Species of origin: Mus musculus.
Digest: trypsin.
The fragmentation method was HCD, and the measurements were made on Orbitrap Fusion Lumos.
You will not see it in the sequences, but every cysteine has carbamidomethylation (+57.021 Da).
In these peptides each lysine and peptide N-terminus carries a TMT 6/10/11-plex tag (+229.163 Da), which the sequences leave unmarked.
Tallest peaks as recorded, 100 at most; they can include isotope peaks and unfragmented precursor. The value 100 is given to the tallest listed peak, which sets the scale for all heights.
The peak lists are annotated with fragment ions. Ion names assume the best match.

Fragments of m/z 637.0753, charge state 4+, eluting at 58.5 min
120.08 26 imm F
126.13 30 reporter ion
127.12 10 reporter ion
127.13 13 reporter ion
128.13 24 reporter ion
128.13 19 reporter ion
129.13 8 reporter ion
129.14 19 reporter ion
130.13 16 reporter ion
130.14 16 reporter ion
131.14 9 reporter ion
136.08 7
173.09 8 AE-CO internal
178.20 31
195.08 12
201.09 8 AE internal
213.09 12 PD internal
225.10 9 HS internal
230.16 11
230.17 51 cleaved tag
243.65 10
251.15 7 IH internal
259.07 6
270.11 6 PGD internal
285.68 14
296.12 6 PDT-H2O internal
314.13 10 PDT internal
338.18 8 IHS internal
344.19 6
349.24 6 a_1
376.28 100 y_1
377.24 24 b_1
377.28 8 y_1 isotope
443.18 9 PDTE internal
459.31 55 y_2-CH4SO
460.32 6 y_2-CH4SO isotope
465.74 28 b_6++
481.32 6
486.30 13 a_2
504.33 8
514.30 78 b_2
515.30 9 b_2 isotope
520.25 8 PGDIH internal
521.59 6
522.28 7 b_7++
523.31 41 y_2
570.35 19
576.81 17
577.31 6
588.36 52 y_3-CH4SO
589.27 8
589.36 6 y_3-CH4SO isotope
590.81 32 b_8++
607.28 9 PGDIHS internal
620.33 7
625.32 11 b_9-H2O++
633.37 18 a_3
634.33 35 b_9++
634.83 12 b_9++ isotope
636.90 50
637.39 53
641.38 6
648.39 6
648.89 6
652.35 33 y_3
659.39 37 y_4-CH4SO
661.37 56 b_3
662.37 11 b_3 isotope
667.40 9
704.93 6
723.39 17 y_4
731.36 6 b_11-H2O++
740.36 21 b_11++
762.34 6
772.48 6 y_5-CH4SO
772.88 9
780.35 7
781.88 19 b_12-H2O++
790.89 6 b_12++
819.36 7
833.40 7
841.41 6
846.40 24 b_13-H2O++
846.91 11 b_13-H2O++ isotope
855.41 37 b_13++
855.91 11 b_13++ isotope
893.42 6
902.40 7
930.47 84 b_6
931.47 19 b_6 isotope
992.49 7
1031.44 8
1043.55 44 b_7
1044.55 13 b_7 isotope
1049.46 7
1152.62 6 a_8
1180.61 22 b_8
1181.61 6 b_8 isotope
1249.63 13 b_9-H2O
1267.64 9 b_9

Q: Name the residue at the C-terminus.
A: Lysine, symbol K.

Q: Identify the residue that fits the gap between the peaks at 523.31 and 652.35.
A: Gap 129.04: glutamate (E), residue mass 129.04.

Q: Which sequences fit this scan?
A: FHFPGDIHSPDTELAEM[Oxidation]K [high, 99%]

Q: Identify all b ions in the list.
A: b1, b2, b3, b6, b7, b8, b9, b11, b12 and b13.